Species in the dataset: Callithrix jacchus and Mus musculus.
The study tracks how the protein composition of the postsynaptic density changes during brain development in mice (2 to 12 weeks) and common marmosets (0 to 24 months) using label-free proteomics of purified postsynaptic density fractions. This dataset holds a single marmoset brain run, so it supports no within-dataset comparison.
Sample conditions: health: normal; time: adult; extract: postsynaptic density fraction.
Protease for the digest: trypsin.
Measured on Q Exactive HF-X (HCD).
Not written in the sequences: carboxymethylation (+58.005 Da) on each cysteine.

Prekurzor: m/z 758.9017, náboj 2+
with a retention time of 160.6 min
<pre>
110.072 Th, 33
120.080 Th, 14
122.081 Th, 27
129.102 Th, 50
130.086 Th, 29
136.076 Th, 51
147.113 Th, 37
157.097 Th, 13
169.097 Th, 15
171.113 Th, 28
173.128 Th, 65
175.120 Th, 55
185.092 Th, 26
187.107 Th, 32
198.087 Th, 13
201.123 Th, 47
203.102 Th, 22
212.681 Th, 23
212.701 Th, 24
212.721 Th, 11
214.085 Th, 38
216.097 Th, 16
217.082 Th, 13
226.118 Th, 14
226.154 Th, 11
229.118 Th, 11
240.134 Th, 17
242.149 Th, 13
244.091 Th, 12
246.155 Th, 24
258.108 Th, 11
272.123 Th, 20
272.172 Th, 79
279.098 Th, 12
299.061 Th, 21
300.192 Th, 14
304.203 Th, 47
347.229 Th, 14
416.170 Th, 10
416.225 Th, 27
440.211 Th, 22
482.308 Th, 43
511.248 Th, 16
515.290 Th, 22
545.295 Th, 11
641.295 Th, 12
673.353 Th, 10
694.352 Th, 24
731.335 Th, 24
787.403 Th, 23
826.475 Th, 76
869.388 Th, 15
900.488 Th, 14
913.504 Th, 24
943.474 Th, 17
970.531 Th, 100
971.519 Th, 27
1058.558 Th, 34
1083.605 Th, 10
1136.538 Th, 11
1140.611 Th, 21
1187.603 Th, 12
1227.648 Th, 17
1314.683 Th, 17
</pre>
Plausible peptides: {"TTSSGLGSPTIVGSPR": "very high"}
Chemical formula: C63H109N19O24
Calculated monoisotopic mass: 1515.7893 Da
Error: -0.3 ppm
Intensity explained: 32%
Cleavages seen: 10 of 15
Order not fixed by the main ion series: S4-G5, P9-I11, G13-S14
Assignments:
<pre>
110.072 Th, 33 [?]
120.080 Th, 14 [?]
122.081 Th, 27 [?]
129.102 Th, 50 [?]
130.086 Th, 29 [?]
136.076 Th, 51 [?]
147.113 Th, 37 [?]
157.097 Th, 13 [?]
169.097 Th, 15 [?]
171.113 Th, 28 [?]
173.128 Th, 65 [?]
175.120 Th, 55 [y1]
185.092 Th, 26 [b2-H2O]
187.107 Th, 32 [?]
198.087 Th, 13 [?]
201.123 Th, 47 [?]
203.102 Th, 22 [b2]
212.681 Th, 23 [?]
212.701 Th, 24 [?]
212.721 Th, 11 [?]
214.085 Th, 38 [?]
216.097 Th, 16 [?]
217.082 Th, 13 [?]
226.118 Th, 14 [?]
226.154 Th, 11 [?]
229.118 Th, 11 [?]
240.134 Th, 17 [?]
242.149 Th, 13 [?]
244.091 Th, 12 [?]
246.155 Th, 24 [?]
258.108 Th, 11 [?]
272.123 Th, 20 [b3-H2O]
272.172 Th, 79 [y2]
279.098 Th, 12 [?]
299.061 Th, 21 [?]
300.192 Th, 14 [?]
304.203 Th, 47 [?]
347.229 Th, 14 [?]
416.170 Th, 10 [b5-H2O]
416.225 Th, 27 [y4]
440.211 Th, 22 [?]
482.308 Th, 43 [?]
511.248 Th, 16 [?]
515.290 Th, 22 [y5]
545.295 Th, 11 [?]
641.295 Th, 12 [?]
673.353 Th, 10 [?]
694.352 Th, 24 [?]
731.335 Th, 24 [?]
787.403 Th, 23 [?]
826.475 Th, 76 [y8]
869.388 Th, 15 [?]
900.488 Th, 14 [?]
913.504 Th, 24 [y9]
943.474 Th, 17 [?]
970.531 Th, 100 [y10]
971.519 Th, 27 [?]
1058.558 Th, 34 [?]
1083.605 Th, 10 [y11]
1136.538 Th, 11 [?]
1140.611 Th, 21 [b13-H2O]
1187.603 Th, 12 [?]
1227.648 Th, 17 [y13]
1314.683 Th, 17 [y14]
</pre>